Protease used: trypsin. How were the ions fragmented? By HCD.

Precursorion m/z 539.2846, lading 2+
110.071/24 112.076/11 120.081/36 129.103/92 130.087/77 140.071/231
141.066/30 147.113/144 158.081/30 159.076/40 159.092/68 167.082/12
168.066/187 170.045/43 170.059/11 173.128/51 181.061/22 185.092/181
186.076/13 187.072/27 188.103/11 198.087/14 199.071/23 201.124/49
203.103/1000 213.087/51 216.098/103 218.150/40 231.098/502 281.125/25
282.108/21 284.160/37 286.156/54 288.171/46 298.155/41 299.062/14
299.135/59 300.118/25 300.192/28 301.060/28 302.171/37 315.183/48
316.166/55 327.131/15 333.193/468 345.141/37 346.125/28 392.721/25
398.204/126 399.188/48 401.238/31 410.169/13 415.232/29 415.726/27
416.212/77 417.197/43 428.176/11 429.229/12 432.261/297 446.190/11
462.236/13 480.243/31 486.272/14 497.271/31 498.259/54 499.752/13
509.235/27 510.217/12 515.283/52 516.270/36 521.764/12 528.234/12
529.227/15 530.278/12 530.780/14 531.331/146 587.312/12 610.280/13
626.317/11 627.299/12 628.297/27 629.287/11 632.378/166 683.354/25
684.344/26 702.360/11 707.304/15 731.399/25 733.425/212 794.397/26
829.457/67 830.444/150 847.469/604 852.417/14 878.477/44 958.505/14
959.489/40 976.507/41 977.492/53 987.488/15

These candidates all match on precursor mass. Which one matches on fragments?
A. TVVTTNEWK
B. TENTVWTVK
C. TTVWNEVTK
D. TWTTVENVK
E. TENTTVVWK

E fits best.

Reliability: confident, 99%
Interpreted peaks: y1-H2O 129.103 | y1-NH3 130.087 | y1 147.113 | imm(W) 159.092 | internal TV-CO 173.128 | internal NT-CO 188.103 | internal NT-H2O 198.087 | internal TV 201.124 | a2 203.103 | b2-H2O 213.087 | internal NT 216.098 | b2 231.098 | internal TTV-H2O 284.160 | internal VW 286.156 | internal TVV 300.192 | internal TTV 302.171 | y2-H2O 315.183 | y2-NH3 316.166 | b3-H2O 327.131 | y2 333.193 | b3 345.141 | internal TTVV 401.238 | y3-NH3 415.232 | y7-NH3^2 415.726 | internal NTTV 416.212 | b4-H2O 428.176 | y3 432.261 | b4 446.190 | y8-NH3^2 480.243 | internal TVVW 486.272 | b5-H2O 529.227 | precursor-H2O^2 530.278 | precursor-H2O^2+i 530.780 | y4 531.331 | b6-H2O 628.297 | y5 632.378 | y6 733.425 | y7-H2O 829.457 | y7-NH3 830.444 | y7 847.469 | y8-H2O 958.505 | y8-NH3 959.489 | y8 976.507